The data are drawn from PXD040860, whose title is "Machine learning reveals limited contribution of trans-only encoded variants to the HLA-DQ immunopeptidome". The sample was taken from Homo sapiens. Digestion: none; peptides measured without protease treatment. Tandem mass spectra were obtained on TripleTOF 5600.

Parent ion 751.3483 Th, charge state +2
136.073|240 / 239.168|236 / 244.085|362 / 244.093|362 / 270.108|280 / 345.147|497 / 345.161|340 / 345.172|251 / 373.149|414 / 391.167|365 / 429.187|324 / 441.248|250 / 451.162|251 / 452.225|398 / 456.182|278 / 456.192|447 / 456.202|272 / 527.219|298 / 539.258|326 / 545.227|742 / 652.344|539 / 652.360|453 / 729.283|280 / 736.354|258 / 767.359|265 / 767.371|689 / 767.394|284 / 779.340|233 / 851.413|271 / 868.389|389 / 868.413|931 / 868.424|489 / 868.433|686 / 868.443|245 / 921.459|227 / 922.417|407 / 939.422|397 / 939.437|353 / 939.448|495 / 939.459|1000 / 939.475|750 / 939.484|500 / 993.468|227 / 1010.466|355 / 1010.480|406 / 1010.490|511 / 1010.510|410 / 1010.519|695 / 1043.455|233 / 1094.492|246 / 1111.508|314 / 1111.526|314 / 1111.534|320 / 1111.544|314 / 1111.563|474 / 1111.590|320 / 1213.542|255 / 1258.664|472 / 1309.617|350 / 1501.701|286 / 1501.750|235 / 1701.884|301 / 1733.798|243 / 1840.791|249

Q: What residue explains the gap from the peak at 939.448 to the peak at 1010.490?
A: The observed gap, 71.042, agrees with the residue mass of alanine (A), 71.037.

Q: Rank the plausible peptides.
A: ENFTAATDLSRYN
Estimated probability: 99%

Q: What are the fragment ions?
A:
136.07	imm(Y)
244.09	b2
345.17	internal-TAAT
373.15	b3-H2O
391.17	b3
452.23	y3
539.26	y4
545.23	b5-H2O
652.34	y5
767.37	y6
868.41	y7
921.46	y8-H2O
922.42	y8-NH3
939.45	y8
993.47	y9-NH3
1010.49	y9
1094.49	y10-NH3
1111.53	y10
1501.70	p